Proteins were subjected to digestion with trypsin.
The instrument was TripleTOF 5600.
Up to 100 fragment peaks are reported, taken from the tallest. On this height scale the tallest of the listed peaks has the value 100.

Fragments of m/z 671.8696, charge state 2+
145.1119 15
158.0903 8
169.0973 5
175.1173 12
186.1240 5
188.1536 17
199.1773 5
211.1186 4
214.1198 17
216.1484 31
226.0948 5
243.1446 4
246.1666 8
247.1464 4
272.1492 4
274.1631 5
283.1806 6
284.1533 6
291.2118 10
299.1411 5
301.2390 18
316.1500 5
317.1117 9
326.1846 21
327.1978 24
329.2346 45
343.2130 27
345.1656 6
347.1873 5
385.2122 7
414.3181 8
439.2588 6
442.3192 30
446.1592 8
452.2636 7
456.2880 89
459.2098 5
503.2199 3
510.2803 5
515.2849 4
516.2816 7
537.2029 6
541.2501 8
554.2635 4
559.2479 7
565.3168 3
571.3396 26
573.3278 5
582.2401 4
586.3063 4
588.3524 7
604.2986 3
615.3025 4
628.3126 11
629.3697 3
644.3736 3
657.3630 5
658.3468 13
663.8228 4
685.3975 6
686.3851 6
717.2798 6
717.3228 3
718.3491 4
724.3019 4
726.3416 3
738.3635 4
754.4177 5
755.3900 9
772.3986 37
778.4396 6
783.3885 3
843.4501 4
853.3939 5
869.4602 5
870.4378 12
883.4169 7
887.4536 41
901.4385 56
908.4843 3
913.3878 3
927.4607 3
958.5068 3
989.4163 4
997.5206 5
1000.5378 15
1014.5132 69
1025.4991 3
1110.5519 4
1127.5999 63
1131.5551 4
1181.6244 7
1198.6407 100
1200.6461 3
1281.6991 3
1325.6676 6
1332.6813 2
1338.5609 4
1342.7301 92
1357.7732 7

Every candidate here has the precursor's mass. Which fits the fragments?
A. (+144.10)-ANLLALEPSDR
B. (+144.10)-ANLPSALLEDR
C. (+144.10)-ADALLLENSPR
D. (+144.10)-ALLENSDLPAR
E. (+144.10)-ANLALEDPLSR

Answer: D
In terms of matched b and y ions, the counts are 3 for A, 3 for B, 4 for C, 14 for D and 3 for E.

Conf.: 0.99
Explained peaks:
158.0903	y1-NH3
169.0973	internal PA
175.1173	y1
188.1536	a1
216.1484	b1
301.2390	a2
316.1500	internal SDL
326.1846	y3-NH3
329.2346	b2
343.2130	y3
414.3181	a3
439.2588	y4-NH3
442.3192	b3
456.2880	y4
658.3468	y6
685.3975	b5
754.4177	b6-H2O
772.3986	y7
869.4602	b7-H2O
870.4378	b7-NH3
883.4169	y8-H2O
887.4536	b7
901.4385	y8
1000.5378	b8
1014.5132	y9
1127.5999	y10
1342.7301	prec